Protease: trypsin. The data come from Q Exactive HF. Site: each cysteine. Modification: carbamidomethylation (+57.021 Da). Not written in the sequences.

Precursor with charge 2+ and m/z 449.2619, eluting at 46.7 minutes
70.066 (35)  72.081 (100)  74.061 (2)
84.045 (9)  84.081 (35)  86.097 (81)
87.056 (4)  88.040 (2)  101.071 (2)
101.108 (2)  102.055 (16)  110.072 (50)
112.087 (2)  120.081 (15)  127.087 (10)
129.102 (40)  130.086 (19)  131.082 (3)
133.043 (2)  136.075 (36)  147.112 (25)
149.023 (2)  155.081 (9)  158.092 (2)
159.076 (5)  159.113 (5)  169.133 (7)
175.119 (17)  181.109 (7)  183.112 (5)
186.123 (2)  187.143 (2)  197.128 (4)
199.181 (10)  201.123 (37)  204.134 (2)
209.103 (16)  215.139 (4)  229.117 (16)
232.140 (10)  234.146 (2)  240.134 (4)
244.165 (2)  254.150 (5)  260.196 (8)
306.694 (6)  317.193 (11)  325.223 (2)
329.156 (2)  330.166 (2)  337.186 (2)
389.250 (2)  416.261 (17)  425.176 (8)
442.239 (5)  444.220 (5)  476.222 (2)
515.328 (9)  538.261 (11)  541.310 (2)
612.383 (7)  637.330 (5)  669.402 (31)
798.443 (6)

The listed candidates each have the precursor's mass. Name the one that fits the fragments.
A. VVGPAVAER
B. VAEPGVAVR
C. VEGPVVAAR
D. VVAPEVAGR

Candidate C.

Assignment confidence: confident
Matched peaks: 70.066 = imm P; 72.081 = imm V; 84.045 = imm E-H2O; 102.055 = imm E; 112.087 = imm R-NH3; 158.092 = y1-NH3+; 175.119 = y1+; 201.123 = a2+; 229.117 = b2+; 254.150 = GPV internal; 306.694 = y6++; 317.193 = y3+; 416.261 = y4+; 515.328 = y5+; 612.383 = y6+; 669.402 = y7+; 798.443 = y8+